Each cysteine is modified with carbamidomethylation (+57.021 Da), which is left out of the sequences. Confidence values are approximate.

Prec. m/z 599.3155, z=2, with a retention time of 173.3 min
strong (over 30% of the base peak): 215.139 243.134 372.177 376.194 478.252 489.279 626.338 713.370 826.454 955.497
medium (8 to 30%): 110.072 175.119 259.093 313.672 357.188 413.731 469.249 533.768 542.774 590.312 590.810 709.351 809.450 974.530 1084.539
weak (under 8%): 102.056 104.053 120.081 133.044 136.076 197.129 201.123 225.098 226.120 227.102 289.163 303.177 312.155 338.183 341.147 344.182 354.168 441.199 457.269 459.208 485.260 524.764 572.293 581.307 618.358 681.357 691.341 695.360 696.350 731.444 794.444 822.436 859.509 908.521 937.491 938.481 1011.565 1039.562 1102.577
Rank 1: LEELSHLSNR (prob. 99%)
Modified residues: none
Formula: C50H84N16O18
Calculated monoisotopic mass: 1196.6149 Da
Matched intensity: 87%
Bonds covered: 9 of 9
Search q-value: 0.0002
Source protein: Myozenin-2 (MYOZ2, Q9NPC6)
Protein positions: 44-53
Organism: Homo sapiens
Precursor neutral mass: 1196.616 Da
Peak annotations:
175.119 y1
289.163 y2
376.194 y3
489.279 y4
626.338 y5
313.672 y5²⁺
713.370 y6
357.188 y6²⁺
826.454 y7
413.731 y7²⁺
955.497 y8
478.252 y8²⁺
1084.539 y9
542.774 y9²⁺
243.134 b2
372.177 b3
485.260 b4
572.293 b5
709.351 b6
822.436 b7
695.360 y6-H2O
937.491 y8-H2O
469.249 y8-H2O²⁺
533.768 y9-H2O²⁺
354.168 b3-H2O
691.341 b6-H2O
215.139 a2
344.182 a3
457.269 a4
681.357 a6
794.444 a7
590.312 parent-H2O²⁺
201.123 internal LS
225.098 internal SH
259.093 internal EE
338.183 internal LSH
459.208 internal EELS
102.056 immonium E
110.072 immonium H
590.810 parent-H2O²⁺+i

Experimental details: The biological material was derived from Homo sapiens. Sample details: run type: pooled QC; method: Q Exactive HF-X, label-free data-dependent acquisition, unfractionated. Digestion enzyme: trypsin. Precursor fragmentation: HCD.